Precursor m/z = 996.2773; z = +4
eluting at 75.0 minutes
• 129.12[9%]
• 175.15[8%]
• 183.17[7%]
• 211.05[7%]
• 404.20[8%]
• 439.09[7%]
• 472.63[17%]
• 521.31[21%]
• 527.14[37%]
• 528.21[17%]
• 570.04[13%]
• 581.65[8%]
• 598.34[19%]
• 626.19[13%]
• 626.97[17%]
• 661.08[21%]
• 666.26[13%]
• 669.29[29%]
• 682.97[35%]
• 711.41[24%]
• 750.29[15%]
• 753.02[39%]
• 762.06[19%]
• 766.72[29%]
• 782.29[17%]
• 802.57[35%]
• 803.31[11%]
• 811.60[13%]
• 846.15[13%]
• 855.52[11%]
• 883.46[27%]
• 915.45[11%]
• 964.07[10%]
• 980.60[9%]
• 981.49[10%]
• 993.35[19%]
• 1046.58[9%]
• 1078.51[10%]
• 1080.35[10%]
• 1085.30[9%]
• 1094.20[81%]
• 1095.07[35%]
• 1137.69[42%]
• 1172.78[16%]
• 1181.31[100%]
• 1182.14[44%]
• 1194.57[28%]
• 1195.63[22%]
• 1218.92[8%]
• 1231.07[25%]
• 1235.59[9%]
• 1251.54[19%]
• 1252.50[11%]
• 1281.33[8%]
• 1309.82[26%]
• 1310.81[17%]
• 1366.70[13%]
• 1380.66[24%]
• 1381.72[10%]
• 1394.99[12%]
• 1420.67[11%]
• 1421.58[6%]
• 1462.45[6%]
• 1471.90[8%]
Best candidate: SSPPRPQPPPPLLGTVSSPSSSPTHLWPSEVIAAPPSAR 0.99
Calculated mass: 3981.0748 Da
Share of listed intensity explained: 63%
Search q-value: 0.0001
Ion assignments: y23^2 (1181.31); y21^2 (1094.20); y22^2 (1137.69); y5 (527.14); b16-H2O^2 (802.57); b13^2 (682.97); y7 (669.29); y12 (1194.57); y26^2 (1309.82); y24^2 (1231.07); y13 (1380.66); b14^2 (711.41); y12 iso1 (1195.63); b10^2 (521.31); b12 (1251.54); b15^2 (762.06); y6 (598.34); y5 iso1 (528.21); y8 (782.29); b9^2 (472.63); b7 (750.29); y27^2 (1366.70); b16^2 (811.60); b12^2 (626.19); b11^2 (570.04); b27^2 (1394.99); b12 iso1 (1252.50); y32^3 (1078.51); y13 iso1 (1381.72); b20-H2O^2 or y29^3 (981.49); y1 (175.15); y25^2 (1281.33); y29-H2O^2 (1462.45)

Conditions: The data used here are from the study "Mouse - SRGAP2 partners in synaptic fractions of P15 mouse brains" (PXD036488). Sample: Mus musculus. Experimental condition: strain: Swiss; material: brain synaptic membrane fraction; time: postnatal day 15; extract: co-immunoprecipitation, on-bead tryptic digest. Digestion was done with trypsin. Peptides were fragmented with HCD and the spectra were recorded on Orbitrap Fusion. Low-resolution MS/MS; allow 0.5 m/z on fragment masses.